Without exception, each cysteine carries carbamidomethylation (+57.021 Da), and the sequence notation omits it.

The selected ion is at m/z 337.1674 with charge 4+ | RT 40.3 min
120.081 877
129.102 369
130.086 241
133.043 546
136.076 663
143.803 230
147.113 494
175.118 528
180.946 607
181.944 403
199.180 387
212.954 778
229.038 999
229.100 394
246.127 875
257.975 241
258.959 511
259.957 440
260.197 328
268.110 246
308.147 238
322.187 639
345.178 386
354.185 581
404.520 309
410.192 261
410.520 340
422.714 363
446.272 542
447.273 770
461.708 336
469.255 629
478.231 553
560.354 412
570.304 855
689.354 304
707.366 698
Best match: VCIEHHTFFR (confidence 99%)
Calculated monoisotopic mass: 1344.6397 Da | Share of listed intensity explained: 38% | Cleavages seen: 6 of 9 | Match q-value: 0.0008 | Source protein: Band 4.1-like protein 1 (EPB41L1, Q9H4G0) | Position in protein: 366-375 | Measured neutral mass: 1344.640 Da | Order taken from the database: V1-E4
Matched peaks: 120.081 [F immonium], 570.304 [y4], 707.366 [y5], 322.187 [y2], 469.255 [y3], 354.185 [y5 2+], 478.231 [y7-H2O 2+], 133.043 [C(cam) immonium], 175.118 [y1], 345.178 [y5-H2O 2+], 422.714 [y6 2+], 689.354 [y5-H2O]

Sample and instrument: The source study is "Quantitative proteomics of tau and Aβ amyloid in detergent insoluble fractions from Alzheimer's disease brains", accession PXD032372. Species of origin: Homo sapiens. Experimental condition: material: frontal cortex; clinical group: Alzheimer's disease. Digest: trypsin. Acquisition: HCD on Orbitrap Eclipse.